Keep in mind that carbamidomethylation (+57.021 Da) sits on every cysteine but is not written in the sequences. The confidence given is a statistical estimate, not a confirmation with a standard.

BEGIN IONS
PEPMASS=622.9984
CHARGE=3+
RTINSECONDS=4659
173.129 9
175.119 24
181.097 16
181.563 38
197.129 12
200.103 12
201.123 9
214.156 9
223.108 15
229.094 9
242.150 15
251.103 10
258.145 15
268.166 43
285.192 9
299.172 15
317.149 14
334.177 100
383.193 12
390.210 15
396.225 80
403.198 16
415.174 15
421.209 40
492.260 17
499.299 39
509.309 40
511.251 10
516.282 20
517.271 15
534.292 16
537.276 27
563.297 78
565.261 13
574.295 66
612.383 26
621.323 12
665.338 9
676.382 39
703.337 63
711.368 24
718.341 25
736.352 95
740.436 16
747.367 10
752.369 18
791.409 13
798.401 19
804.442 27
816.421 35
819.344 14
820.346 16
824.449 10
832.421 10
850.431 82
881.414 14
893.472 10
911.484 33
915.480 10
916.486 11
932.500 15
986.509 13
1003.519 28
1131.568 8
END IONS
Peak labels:
175.119	y1
492.260	y3
563.297	y4
676.382	y5
804.442	y6
932.500	y7
251.103	b2
565.261	b5
499.299	y4-CH4SO
612.383	y5-CH4SO
915.480	y7-NH3
986.509	y8-NH3
747.367	b7-H2O
223.108	a2
916.486	y7-NH3 isotope
Assignment: YSSNLISVAQQIAM[Oxidation]K[Acetyl]R
Assignment confidence: 99%
Mods: oxidation on M14 and acetylation on K15 | Molecular formula: C80H135N23O26S | Precursor mass error: +3.4 ppm | Intensity explained: 22% | Cleavages seen: 8 of 15 | Organism: Saccharomyces cerevisiae | Observed mass: 1865.973 Da

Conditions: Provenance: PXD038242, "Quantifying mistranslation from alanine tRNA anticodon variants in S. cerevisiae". Sample from Saccharomyces cerevisiae. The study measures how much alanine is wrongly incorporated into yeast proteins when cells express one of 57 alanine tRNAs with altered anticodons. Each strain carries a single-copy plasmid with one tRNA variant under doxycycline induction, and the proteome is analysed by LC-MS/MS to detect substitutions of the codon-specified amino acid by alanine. Experimental condition: material: cells; medium: medium lacking leucine and uracil. enzyme=trypsin. MS2 spectra: HCD, acquired on Orbitrap Eclipse.